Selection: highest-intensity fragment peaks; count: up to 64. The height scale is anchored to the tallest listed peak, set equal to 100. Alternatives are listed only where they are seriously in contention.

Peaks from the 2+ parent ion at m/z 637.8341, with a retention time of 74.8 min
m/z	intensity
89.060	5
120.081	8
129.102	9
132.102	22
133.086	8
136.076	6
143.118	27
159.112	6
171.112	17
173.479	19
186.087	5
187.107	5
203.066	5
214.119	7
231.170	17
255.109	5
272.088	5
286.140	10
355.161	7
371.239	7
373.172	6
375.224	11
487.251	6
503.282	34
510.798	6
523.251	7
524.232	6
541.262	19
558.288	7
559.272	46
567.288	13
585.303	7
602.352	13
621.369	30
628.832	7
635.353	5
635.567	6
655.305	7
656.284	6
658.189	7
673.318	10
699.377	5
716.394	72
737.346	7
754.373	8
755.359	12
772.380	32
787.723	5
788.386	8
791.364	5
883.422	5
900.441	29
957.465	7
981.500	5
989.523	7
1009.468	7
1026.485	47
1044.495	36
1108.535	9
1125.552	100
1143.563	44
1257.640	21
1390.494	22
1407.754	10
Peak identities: 132.102 y1, 143.118 a2, 159.112 int SV-28, 171.112 b2, 186.087 int QG, 187.107 int SV, 203.066 int DS, 214.119 int VN, 231.170 y2, 286.140 b3, 355.161 b4-18, 373.172 b4, 375.224 y4, 503.282 y5, 541.262 b6-18, 559.272 b6, 602.352 y6, 628.832 precursor-18^2+, 655.305 b7-18, 656.284 b7-17, 673.318 b7, 716.394 y7, 754.373 b8-18, 755.359 b8-17, 772.380 b8, 883.422 b9-17, 900.441 b9, 957.465 b10, 989.523 y10, 1026.485 b11-18, 1044.495 b11, 1125.552 b12-18, 1143.563 b12
Rank 1: GLDSSVNVQGSVL
Confidence: firm
Mods: none; Elemental formula: C53H91N15O21; Calculated mass: 1273.6514 Da; Error: +1.8 ppm; Matched intensity: 72%; Cleavages seen: 10 of 12; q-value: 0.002; Source protein: Pre-mRNA-splicing regulator WTAP (WTAP, Q15007); Residues: 384-396; Species: Homo sapiens; Precursor neutral mass: 1273.654 Da

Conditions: Origin (species): Homo sapiens. Recorded for this sample: run type: fraction series; strain: SK-N-MC expressing HLA-A*02:01; material: cells; health: Ewing sarcoma; treatment: untreated; extract: HLA class I peptides (bb7.2 immunoprecipitation); fraction: 10. Digestion: none; peptides measured without protease treatment. For these measurements the instrument was Orbitrap Fusion.